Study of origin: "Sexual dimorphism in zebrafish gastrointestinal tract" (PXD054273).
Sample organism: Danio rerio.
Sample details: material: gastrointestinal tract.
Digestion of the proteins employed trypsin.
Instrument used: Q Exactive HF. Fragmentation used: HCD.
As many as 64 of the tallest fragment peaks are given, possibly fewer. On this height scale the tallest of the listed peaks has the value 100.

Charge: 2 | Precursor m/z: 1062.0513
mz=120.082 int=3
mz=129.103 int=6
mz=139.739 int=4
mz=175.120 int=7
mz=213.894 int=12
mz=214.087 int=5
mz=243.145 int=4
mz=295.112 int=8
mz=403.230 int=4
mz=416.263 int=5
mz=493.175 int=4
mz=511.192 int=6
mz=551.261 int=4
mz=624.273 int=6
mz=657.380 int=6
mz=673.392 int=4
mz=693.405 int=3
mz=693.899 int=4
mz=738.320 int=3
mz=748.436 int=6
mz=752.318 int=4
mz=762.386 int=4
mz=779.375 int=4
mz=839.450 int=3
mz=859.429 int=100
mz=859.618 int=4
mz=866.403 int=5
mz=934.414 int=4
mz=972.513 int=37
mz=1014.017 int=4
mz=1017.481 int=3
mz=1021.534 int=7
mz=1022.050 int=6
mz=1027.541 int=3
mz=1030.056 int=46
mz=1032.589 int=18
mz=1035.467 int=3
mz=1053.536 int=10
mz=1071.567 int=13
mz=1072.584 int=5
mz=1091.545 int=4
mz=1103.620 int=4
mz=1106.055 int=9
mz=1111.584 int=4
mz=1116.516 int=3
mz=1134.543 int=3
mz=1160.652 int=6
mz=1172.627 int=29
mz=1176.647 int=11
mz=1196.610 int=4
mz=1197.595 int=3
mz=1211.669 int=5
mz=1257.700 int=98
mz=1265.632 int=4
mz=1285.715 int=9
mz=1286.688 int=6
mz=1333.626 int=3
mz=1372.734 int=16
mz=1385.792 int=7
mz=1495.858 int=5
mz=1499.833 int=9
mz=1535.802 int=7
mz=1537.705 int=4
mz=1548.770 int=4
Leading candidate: FM[+15.9949]SELNKPGAPYVLSLANR
Confidence: confident, 99%
Other candidates: nothing close
Molecular formula: C95H151N25O28S; Backbone bonds with an ion: 10 of 18; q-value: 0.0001; Observed mass: 2122.088 Da
Assignments: {"y12": 1257.700, "precursor-CH4SO^2": 1030.056, "y9": 1032.589, "precursor-NH3^2": 1053.536, "y14": 1499.833, "b2": 295.112, "y1": 175.120, "y13": 1385.792, "y11": 1160.652, "b4": 511.192, "b5": 624.273, "b7": 866.403, "y6": 673.392, "b4-H2O": 493.175, "y10": 1103.620, "y13^2": 693.405, "b12-H2O": 1333.626, "imm. F": 120.082, "b6": 738.320}